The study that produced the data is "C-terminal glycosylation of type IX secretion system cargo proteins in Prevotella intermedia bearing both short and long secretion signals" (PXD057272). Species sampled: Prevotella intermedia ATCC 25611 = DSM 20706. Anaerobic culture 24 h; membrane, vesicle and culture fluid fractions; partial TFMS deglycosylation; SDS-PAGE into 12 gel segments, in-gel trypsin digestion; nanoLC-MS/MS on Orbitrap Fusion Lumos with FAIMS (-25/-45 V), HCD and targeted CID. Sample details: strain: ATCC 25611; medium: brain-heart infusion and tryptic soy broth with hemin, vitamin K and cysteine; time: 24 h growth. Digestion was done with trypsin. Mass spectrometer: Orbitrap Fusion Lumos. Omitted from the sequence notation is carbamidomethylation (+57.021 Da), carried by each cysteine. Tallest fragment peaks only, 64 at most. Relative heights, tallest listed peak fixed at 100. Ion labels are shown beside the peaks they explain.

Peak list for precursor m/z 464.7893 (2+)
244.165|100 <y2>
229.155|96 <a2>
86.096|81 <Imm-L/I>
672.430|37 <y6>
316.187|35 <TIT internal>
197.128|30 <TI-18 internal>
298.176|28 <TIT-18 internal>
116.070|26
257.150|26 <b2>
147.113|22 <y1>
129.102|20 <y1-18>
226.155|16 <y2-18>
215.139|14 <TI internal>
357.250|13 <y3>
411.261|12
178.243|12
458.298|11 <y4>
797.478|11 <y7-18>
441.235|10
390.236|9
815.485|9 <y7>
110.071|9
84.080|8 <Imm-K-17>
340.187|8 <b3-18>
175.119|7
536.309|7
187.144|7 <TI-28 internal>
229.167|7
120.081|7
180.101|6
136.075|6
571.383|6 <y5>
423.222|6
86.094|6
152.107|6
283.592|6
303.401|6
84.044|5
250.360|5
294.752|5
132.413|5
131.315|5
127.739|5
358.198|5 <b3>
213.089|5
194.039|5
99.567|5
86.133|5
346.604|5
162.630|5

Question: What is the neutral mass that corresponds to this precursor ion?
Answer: 927.564 Da, obtained as 2 × (m/z − 1.00728).

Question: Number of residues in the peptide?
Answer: The peptide has 8 residues.

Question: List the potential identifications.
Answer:
- LE(+14.02)TITIPK, 0.90

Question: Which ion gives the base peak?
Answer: m/z: 244.165 | Ion: y2 | Description: the last 2 residues (PK), charge 1+

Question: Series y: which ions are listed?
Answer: y1, y2, y3, y4, y5, y6 and y7.

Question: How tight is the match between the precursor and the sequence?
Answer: Computed m/z 464.7893, giving 0.0 ppm error.

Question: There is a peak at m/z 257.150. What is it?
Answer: The peak at m/z 257.150 is b2: the first 2 residues (LE), charge 1+.